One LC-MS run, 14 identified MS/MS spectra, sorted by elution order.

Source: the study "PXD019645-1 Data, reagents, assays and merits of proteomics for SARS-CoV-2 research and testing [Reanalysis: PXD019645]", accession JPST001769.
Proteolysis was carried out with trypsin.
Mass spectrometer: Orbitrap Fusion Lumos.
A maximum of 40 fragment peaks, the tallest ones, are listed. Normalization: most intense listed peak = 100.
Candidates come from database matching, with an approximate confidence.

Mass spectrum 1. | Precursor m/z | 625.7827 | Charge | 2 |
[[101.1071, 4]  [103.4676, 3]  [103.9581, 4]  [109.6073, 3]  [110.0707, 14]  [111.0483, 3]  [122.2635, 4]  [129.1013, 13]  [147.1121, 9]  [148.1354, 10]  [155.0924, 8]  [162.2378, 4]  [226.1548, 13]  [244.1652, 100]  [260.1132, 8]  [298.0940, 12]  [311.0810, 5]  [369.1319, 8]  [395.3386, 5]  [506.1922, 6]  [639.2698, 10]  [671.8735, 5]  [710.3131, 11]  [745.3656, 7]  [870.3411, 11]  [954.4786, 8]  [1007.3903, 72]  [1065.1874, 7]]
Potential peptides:
1. HC[+57.0215]AHGSLEDPK	99%
Mods: carbamidomethylation on C2
Bonds covered: 5 of 10
Marked peaks: [(244.1652, "y2"), (1007.3903, "b9"), (110.0707, "Imm-H"), (129.1013, "y1-H2O"), (226.1548, "y2-H2O"), (298.0940, "b2"), (147.1121, "y1"), (369.1319, "b3"), (745.3656, "y7"), (506.1922, "b4"), (101.1071, "Imm-K")]

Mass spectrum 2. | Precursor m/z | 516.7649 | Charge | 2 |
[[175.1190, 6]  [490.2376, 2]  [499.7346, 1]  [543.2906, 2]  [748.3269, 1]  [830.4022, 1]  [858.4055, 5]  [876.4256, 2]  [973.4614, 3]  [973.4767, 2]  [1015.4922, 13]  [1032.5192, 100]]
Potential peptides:
1. RKEEWER	90%
Mods: none
Bonds covered: 4 of 6
Marked peaks: [(1032.5192, "parent"), (175.1190, "y1"), (858.4055, "b6"), (876.4256, "y6"), (490.2376, "y3"), (543.2906, "b4"), (748.3269, "y5")]

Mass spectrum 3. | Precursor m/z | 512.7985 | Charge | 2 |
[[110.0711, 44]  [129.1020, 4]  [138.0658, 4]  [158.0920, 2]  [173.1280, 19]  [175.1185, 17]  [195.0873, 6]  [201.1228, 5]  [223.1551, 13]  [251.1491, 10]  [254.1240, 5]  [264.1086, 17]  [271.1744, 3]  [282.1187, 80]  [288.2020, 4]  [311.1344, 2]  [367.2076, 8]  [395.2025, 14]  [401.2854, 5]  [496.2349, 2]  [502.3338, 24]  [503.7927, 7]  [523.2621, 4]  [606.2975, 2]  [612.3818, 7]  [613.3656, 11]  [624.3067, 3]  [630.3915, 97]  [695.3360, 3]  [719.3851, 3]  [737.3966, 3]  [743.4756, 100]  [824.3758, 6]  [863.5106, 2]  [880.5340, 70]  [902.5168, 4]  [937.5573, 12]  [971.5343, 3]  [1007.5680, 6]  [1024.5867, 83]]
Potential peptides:
1. SGHIQTLLR	99%
Mods: none
Bonds covered: 8 of 8
Marked peaks: [(743.4756, "y6"), (630.3915, "y5"), (1024.5867, "parent"), (282.1187, "b3"), (880.5340, "y7"), (110.0711, "Imm-H"), (502.3338, "y4"), (175.1185, "y1"), (264.1086, "b3-H2O"), (395.2025, "b4"), (223.1551, "int. HI-CO"), (937.5573, "y8"), (613.3656, "y5-NH3"), (251.1491, "int. HI"), (367.2076, "a4"), (503.7927, "parent-H2O 2+"), (612.3818, "y5-H2O"), (195.0873, "int. GH"), (254.1240, "a3"), (401.2854, "y3"), (523.2621, "b5"), (288.2020, "y2"), (271.1744, "y2-NH3"), (624.3067, "b6"), (719.3851, "b7-H2O"), (737.3966, "b7"), (863.5106, "y7-NH3"), (158.0920, "y1-NH3"), (606.2975, "b6-H2O")]

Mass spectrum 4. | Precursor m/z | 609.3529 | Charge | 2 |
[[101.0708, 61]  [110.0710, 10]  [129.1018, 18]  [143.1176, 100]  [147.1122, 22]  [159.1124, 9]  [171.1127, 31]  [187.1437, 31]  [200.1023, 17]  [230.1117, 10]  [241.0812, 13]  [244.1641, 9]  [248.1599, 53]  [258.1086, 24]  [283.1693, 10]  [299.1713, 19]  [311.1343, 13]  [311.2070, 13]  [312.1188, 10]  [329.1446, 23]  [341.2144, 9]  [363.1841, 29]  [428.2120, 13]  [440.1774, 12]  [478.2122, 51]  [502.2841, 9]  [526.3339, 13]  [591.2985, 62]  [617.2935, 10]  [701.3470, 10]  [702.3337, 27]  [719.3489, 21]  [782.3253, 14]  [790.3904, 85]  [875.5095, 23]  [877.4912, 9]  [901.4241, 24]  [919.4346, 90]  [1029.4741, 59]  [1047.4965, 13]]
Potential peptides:
1. TIQGHGLLGPPK	90%
Mods: none
Bonds covered: 5 of 11
Marked peaks: [(101.0708, "Imm-Q"), (187.1437, "a2"), (875.5095, "y9"), (147.1122, "y1"), (129.1018, "y1-H2O"), (110.0710, "Imm-H"), (877.4912, "b9"), (244.1641, "y2"), (502.2841, "y10 2+"), (341.2144, "y3")]

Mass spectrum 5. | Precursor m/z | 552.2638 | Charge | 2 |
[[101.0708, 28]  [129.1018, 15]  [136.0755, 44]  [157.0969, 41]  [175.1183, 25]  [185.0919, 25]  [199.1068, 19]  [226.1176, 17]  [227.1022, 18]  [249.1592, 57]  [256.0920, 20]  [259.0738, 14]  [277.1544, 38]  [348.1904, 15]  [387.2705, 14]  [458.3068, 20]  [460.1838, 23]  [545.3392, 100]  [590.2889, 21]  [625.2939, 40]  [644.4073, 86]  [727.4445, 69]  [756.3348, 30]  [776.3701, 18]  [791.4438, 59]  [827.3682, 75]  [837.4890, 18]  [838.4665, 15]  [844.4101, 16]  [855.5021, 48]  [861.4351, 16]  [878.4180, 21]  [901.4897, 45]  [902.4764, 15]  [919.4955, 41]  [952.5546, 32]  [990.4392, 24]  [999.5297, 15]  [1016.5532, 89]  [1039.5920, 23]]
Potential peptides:
1. IYAMGGGSYGK	90%
Mods: none
Bonds covered: 4 of 10
Marked peaks: [(827.3682, "y9"), (249.1592, "a2"), (136.0755, "Imm-Y"), (625.2939, "y7"), (277.1544, "b2"), (756.3348, "y8"), (990.4392, "y10"), (129.1018, "y1-H2O"), (348.1904, "b3")]

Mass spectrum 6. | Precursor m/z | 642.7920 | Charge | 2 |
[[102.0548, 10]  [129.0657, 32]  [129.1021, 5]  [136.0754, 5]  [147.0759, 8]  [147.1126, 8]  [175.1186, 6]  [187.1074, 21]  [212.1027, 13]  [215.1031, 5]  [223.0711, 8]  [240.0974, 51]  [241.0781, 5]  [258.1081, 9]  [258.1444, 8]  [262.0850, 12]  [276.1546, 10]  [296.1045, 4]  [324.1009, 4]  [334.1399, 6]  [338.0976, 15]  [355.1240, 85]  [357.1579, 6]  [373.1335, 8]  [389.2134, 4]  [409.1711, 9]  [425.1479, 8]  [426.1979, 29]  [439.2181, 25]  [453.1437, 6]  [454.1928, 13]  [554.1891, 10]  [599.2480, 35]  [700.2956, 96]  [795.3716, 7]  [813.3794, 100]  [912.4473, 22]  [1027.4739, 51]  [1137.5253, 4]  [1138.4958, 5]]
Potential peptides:
1. EQDVITC[+57.0215]YEK	99%
Mods: carbamidomethylation on C7
Bonds covered: 8 of 9
Marked peaks: [(813.3794, "y6"), (700.2956, "y5"), (355.1240, "b3-H2O"), (240.0974, "b2-H2O"), (1027.4739, "y8"), (599.2480, "y4"), (439.2181, "y3"), (912.4473, "y7"), (187.1074, "int. DV-CO"), (454.1928, "b4-H2O"), (262.0850, "int. TC[+57.0215]"), (276.1546, "y2"), (102.0548, "a1"), (554.1891, "int. TC[+57.0215]YE"), (258.1081, "b2"), (147.1126, "y1"), (258.1444, "y2-H2O"), (425.1479, "int. TC[+57.0215]Y"), (373.1335, "b3"), (795.3716, "y6-H2O"), (453.1437, "int. C[+57.0215]YE"), (136.0754, "Imm-Y"), (129.1021, "y1-H2O"), (1138.4958, "y9-NH3"), (241.0781, "b2-NH3"), (215.1031, "int. DV"), (324.1009, "int. C[+57.0215]Y"), (1137.5253, "y9-H2O"), (296.1045, "int. C[+57.0215]Y-CO")]

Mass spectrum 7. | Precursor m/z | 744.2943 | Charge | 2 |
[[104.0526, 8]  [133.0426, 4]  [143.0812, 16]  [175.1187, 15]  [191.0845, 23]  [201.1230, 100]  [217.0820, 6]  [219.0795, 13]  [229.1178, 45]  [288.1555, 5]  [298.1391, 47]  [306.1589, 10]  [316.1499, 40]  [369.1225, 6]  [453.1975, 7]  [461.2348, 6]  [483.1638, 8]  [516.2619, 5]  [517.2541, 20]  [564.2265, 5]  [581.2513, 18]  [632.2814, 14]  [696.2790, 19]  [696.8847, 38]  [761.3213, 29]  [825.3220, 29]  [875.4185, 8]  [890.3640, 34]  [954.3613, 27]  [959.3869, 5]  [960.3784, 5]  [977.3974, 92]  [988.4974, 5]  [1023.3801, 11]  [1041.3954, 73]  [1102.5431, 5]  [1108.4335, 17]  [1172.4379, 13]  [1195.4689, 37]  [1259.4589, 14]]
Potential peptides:
1. DLSMSEEDQM[+15.9949]MR	85%
2. DLSMSEEDQMM[+15.9949]R	10%
Mods: oxidation on M10
Bonds covered: 10 of 11
Marked peaks for the leading candidate: [(201.1230, "a2"), (977.3974, "y8-CH4SO"), (1041.3954, "y8"), (298.1391, "b3-H2O"), (229.1178, "b2"), (316.1499, "b3"), (1195.4689, "y10-CH4SO"), (890.3640, "y7-CH4SO"), (761.3213, "y6-CH4SO"), (825.3220, "y6"), (954.3613, "y7"), (191.0845, "int. SM-CO"), (517.2541, "y4-CH4SO"), (696.2790, "y5"), (581.2513, "y4"), (1108.4335, "y9-CH4SO"), (175.1187, "y1"), (1259.4589, "y10"), (632.2814, "y5-CH4SO"), (219.0795, "int. SM"), (1172.4379, "y9"), (1023.3801, "y8-H2O"), (306.1589, "y2"), (104.0526, "Imm-M"), (453.1975, "y3"), (217.0820, "int. SE"), (288.1555, "a3"), (564.2265, "y4-NH3")]

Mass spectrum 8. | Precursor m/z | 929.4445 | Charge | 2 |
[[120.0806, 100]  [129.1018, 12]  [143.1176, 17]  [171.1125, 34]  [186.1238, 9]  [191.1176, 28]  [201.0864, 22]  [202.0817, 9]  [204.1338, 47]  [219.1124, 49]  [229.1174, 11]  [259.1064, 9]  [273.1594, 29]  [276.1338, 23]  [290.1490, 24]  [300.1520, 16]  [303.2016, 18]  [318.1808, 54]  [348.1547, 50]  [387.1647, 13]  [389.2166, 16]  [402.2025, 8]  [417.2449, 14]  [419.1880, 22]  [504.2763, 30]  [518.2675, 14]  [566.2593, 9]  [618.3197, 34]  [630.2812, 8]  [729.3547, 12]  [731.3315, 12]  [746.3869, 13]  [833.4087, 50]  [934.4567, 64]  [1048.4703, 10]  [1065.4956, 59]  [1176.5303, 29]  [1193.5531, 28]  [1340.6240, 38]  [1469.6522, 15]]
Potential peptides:
1. VAFAEFQMTSQNSNVGK	99%
Mods: none
Bonds covered: 13 of 16
Marked peaks: [(120.0806, "Imm-F"), (934.4567, "y9"), (1065.4956, "y10"), (318.1808, "b3"), (348.1547, "int. FAE"), (833.4087, "y8"), (219.1124, "int. AF"), (204.1338, "y2"), (1340.6240, "y12"), (171.1125, "b2"), (618.3197, "y6"), (504.2763, "y5"), (1176.5303, "y11-NH3"), (191.1176, "int. AF-CO"), (1193.5531, "y11"), (290.1490, "int. AFA"), (276.1338, "int. FQ"), (419.1880, "int. AFAE"), (201.0864, "int. AE"), (303.2016, "y3"), (143.1176, "a2"), (389.2166, "b4"), (417.2449, "y4"), (129.1018, "y1-H2O"), (729.3547, "y7-NH3"), (1048.4703, "y10-NH3"), (202.0817, "int. NS"), (186.1238, "y2-H2O")]

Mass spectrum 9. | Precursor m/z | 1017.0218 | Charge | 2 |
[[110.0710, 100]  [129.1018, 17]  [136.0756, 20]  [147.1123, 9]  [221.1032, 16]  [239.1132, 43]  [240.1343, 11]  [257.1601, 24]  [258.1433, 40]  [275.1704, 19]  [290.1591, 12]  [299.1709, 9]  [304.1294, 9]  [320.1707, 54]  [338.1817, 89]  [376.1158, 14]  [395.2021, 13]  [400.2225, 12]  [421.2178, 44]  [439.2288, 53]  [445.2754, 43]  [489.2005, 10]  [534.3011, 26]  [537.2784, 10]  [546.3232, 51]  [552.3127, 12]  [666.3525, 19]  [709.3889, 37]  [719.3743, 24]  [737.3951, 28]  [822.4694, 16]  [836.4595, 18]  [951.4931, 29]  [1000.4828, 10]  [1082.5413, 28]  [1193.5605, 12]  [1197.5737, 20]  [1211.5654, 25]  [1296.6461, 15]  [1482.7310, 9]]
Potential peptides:
1. SLHTLNAVDMELYTGLQK	99%
Mods: none
Bonds covered: 13 of 17
Marked peaks: [(110.0710, "Imm-H"), (338.1817, "b3"), (320.1707, "b3-H2O"), (439.2288, "b4"), (546.3232, "y5"), (421.2178, "b4-H2O"), (445.2754, "y4"), (239.1132, "int. HT"), (258.1433, "y2-NH3"), (709.3889, "y6"), (951.4931, "b9"), (737.3951, "b7"), (534.3011, "b5-H2O"), (1211.5654, "b11"), (719.3743, "b7-H2O"), (257.1601, "y2-H2O"), (1197.5737, "y10"), (136.0756, "Imm-Y"), (666.3525, "b6"), (275.1704, "y2"), (836.4595, "b8"), (129.1018, "y1-H2O"), (822.4694, "y7"), (221.1032, "int. HT-H2O"), (1296.6461, "y11"), (376.1158, "int. DME"), (552.3127, "b5"), (1193.5605, "b11-H2O"), (489.2005, "int. DMEL"), (147.1123, "y1"), (299.1709, "int. LNA")]

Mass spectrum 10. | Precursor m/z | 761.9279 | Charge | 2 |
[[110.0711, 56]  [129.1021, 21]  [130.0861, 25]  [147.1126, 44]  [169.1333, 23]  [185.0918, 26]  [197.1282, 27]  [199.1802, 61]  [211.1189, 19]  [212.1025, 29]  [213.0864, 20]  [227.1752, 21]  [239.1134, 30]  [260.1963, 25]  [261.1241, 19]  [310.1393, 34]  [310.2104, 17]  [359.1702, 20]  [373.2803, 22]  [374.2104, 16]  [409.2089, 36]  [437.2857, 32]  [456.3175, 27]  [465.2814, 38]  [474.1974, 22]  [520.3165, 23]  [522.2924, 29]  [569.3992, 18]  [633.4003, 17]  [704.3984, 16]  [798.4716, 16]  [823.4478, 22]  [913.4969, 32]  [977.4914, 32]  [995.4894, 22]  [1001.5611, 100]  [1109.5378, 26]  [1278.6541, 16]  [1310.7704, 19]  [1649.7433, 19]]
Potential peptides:
1. DPPVLPTVSQLTQK	90%
Mods: none
Bonds covered: 6 of 13
Marked peaks: [(1001.5611, "y9"), (147.1126, "y1"), (409.2089, "b4"), (310.1393, "b3"), (522.2924, "b5"), (185.0918, "a2"), (130.0861, "y1-NH3"), (129.1021, "y1-H2O"), (213.0864, "b2"), (1310.7704, "y12"), (310.2104, "int. PVL"), (704.3984, "y6")]

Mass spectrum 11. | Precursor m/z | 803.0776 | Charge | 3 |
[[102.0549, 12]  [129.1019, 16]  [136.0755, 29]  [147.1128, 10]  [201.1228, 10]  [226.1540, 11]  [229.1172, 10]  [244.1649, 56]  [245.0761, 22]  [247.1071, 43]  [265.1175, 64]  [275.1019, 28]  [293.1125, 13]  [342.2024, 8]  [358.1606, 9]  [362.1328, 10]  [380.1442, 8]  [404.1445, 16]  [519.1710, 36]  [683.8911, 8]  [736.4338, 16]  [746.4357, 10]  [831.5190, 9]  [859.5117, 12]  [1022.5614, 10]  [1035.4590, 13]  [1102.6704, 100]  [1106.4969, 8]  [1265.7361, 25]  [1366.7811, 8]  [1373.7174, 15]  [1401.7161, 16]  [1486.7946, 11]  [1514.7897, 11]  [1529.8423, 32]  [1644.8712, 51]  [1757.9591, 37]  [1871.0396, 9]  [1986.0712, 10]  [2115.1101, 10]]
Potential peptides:
1. EYEDLLDYTYPLRPGPQLPK	99%
Mods: none
Bonds covered: 12 of 19
Marked peaks: [(1102.6704, "y10"), (265.1175, "a2"), (244.1649, "y2"), (1644.8712, "y14"), (1757.9591, "y15"), (519.1710, "b4-H2O"), (1529.8423, "y13"), (136.0755, "Imm-Y"), (275.1019, "b2-H2O"), (1265.7361, "y11"), (245.0761, "int. ED"), (129.1019, "y1-H2O"), (736.4338, "y7"), (404.1445, "b3-H2O"), (293.1125, "b2"), (102.0549, "a1"), (226.1540, "y2-H2O"), (1986.0712, "y17"), (2115.1101, "y18"), (229.1172, "int. DL"), (362.1328, "int. DYT-H2O"), (147.1128, "y1"), (201.1228, "int. DL-CO"), (358.1606, "int. EDL"), (1871.0396, "y16"), (1366.7811, "y12"), (380.1442, "int. DYT"), (683.8911, "y12 2+"), (342.2024, "int. DLL")]

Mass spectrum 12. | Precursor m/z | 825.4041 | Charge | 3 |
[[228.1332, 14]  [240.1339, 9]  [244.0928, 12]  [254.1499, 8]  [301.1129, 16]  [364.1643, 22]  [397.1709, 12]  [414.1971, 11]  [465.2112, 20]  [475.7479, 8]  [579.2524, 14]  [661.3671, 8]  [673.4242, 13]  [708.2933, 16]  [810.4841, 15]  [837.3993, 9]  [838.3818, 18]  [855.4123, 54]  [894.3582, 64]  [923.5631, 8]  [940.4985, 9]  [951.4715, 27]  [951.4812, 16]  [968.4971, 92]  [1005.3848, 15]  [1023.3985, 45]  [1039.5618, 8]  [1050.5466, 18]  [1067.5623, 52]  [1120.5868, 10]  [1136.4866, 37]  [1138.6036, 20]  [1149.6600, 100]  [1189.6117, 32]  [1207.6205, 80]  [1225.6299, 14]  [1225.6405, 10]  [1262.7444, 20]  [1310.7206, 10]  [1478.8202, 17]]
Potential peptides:
1. QC[+57.0215]IRPAEIVASLLEGEENTC[+57.0215]GK	99%
Mods: carbamidomethylation on C2 and carbamidomethylation on C20
Bonds covered: 12 of 21
Marked peaks: [(968.4971, "b8"), (1207.6205, "b11-H2O"), (894.3582, "y8"), (855.4123, "b7"), (1067.5623, "b9"), (1023.3985, "y9"), (1136.4866, "y10"), (951.4715, "b8-NH3"), (364.1643, "y3"), (1138.6036, "b10"), (465.2112, "y4"), (1050.5466, "b9-NH3"), (838.3818, "b7-NH3"), (708.2933, "y6"), (1005.3848, "y9-H2O"), (579.2524, "y5"), (244.0928, "int. EN"), (1225.6405, "b11"), (1120.5868, "b10-H2O"), (940.4985, "a8"), (837.3993, "b7-H2O"), (475.7479, "b8-H2O 2+"), (1039.5618, "a9")]

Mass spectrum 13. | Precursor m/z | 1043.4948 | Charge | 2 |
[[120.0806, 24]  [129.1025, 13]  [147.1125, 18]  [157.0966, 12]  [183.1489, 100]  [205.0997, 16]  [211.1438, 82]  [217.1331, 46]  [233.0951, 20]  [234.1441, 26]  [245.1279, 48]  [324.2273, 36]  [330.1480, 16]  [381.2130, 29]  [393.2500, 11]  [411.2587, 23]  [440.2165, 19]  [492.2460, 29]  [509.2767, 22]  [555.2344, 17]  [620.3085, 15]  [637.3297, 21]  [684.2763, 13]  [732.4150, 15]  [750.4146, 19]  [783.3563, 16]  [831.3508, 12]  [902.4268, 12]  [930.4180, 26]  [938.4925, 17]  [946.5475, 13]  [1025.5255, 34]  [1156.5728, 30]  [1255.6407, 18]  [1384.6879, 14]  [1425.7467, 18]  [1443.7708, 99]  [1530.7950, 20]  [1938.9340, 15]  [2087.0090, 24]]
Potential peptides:
1. FPLGGDDEVMSSTLQQFSK	99%
Mods: none
Bonds covered: 12 of 18
Marked peaks: [(183.1489, "int. PL-CO"), (211.1438, "int. PL"), (245.1279, "b2"), (217.1331, "a2"), (1025.5255, "y9"), (1156.5728, "y10"), (381.2130, "y3"), (492.2460, "y4-NH3"), (234.1441, "y2"), (930.4180, "b9"), (120.0806, "Imm-F"), (509.2767, "y4"), (637.3297, "y5"), (440.2165, "int. PLGGD"), (750.4146, "y6"), (147.1125, "y1"), (1255.6407, "y11"), (938.4925, "y8"), (620.3085, "y5-NH3"), (1384.6879, "y12"), (129.1025, "y1-H2O"), (831.3508, "b8"), (902.4268, "a9")]

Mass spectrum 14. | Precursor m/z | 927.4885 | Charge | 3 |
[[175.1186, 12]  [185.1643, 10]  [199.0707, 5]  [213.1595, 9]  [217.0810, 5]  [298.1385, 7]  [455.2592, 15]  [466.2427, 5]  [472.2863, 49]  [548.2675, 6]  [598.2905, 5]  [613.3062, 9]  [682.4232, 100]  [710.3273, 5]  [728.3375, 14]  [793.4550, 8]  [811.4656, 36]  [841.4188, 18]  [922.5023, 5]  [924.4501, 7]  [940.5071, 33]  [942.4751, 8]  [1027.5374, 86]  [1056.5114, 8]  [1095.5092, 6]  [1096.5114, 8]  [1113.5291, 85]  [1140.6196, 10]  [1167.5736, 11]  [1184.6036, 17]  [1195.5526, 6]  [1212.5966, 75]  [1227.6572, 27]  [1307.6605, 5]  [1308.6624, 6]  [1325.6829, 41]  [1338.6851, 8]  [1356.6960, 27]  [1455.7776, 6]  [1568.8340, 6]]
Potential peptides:
1. TLNHFDLTNGVLVESLSEEPLPSLR	99%
Mods: none
Bonds covered: 18 of 24
Marked peaks: [(682.4232, "y6"), (1027.5374, "y9"), (1113.5291, "b10"), (1212.5966, "b11"), (472.2863, "y4"), (1325.6829, "b12"), (811.4656, "y7"), (940.5071, "y8"), (1227.6572, "y11"), (1356.6960, "y12"), (841.4188, "b7"), (1184.6036, "a11"), (455.2592, "y4-NH3"), (728.3375, "b6"), (175.1186, "y1"), (1140.6196, "y10"), (185.1643, "int. VL-CO"), (213.1595, "int. VL"), (613.3062, "b5"), (1096.5114, "b10-NH3"), (793.4550, "y7-H2O"), (1056.5114, "b9"), (942.4751, "b8"), (1338.6851, "y12-H2O"), (924.4501, "b8-H2O"), (1308.6624, "b12-NH3"), (1455.7776, "y13"), (548.2675, "b10-H2O 2+"), (1095.5092, "b10-H2O"), (710.3273, "b6-H2O"), (598.2905, "b11-NH3 2+"), (1307.6605, "b12-H2O"), (199.0707, "int. ES-H2O"), (922.5023, "y8-H2O"), (217.0810, "int. ES"), (466.2427, "b4")]